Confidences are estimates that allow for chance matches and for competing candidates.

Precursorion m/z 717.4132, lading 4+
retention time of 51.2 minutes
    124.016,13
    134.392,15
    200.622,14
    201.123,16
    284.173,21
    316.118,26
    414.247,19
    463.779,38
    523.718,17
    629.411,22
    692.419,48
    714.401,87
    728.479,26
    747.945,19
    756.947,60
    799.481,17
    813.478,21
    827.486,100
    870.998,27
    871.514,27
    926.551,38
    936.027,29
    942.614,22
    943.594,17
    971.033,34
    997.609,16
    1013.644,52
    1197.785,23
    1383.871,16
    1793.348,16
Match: M(+15.99)SRPLLIVAEDIEGEALATLVVNKLR [strong, 90%]
PTMs: oxidation on M1
Molecular formula: C126H220N34O39S
Monoisotopic mass: 2865.5998 Da
Backbone bonds with an ion: 12 of 25
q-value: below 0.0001
Stretches of unproven order: M1-L6, A9-E10, G14-E15, A16-L17, T19-L20, V22-R26
Fragment matches: 414.247 = b7++ | 463.779 = b8++ | 629.411 = y5 | 692.419 = y13++ | 714.401 = b6 | 728.479 = y6 | 747.945 = y14-H2O++ | 756.947 = y14++ | 813.478 = y15++ | 827.486 = b7 | 870.998 = y16++ | 926.551 = b8 | 942.614 = y8 | 971.033 = y18++ | 1013.644 = y9 | 1197.785 = y11

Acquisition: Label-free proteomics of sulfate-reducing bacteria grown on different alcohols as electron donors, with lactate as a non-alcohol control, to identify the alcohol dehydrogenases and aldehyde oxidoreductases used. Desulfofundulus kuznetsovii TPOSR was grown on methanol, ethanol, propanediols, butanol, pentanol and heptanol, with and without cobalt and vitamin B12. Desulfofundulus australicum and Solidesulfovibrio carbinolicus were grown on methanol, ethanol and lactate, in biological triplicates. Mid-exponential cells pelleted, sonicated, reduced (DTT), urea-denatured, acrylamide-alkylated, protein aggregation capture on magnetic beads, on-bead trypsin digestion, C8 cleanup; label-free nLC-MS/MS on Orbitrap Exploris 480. The proteins underwent trypsin digestion. Fragment spectra were generated by HCD and measured on Orbitrap Exploris 480.